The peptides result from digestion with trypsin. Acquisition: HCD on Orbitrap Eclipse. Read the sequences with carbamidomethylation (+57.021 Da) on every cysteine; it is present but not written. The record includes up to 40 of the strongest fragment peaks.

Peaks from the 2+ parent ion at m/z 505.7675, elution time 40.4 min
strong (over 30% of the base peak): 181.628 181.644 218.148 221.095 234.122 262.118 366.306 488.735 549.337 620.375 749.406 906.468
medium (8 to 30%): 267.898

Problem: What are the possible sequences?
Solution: NFEAALFAK [99%]

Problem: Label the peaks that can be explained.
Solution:
y2: 218.15
a2: 234.12
b2: 262.12
y5: 549.34
y6: 620.38
y7: 749.41

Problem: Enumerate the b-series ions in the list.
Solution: b2.

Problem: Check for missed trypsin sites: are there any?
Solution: The peptide contains none.

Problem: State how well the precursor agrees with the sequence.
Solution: The error is -2.8 ppm, given a calculated m/z of 505.7689.

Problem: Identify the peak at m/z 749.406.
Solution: The ion y7 accounts for m/z 749.406: the last 7 residues (EAALFAK), charge 1+.